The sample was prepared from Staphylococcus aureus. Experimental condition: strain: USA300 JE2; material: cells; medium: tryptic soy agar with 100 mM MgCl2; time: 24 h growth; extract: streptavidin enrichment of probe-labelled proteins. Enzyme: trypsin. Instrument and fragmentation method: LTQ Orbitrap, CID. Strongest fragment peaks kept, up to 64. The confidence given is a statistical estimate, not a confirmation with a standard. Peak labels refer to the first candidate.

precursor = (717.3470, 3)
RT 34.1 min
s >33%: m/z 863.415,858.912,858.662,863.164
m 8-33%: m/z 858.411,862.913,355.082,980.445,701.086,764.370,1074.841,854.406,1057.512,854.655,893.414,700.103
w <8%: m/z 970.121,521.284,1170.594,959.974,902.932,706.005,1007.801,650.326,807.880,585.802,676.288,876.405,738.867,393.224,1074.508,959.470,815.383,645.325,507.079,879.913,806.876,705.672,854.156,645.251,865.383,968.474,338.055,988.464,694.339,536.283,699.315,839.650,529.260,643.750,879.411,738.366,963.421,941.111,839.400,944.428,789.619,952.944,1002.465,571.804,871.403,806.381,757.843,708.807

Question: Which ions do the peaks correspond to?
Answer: 393.224 is y3, 521.284 is y4, 650.326 is y5, 764.370 is y6, 893.414 is y7, 980.445 is y8, 807.880 is y14^2, 876.405 is y15^2, 968.474 is y17^2, 536.283 is b5, 1057.512 is b10, 529.260 is b10^2, 1170.594 is b11, 585.802 is b11^2, 815.383 is b15^2, 879.411 is b16^2, 952.944 is b17^2, 988.464 is b18^2, 963.421 is y8-NH3, 959.470 is y17-H2O^2, 806.381 is b15-H2O^2, 806.876 is b15-NH3^2, 944.428 is b17-NH3^2, 879.913 is b16^2 13C, 959.974 is y17-H2O^2 13C

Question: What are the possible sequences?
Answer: VDAIHPGYGFLSENEQFAR [0.99]

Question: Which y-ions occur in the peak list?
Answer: y3, y4, y5, y6, y7, y8, y14, y15 and y17.

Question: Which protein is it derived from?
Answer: Pyruvate carboxylase (pycA, A0A0H3JRU9), residues 78 to 96.

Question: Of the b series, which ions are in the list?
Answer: b5, b10, b11, b15, b16, b17 and b18.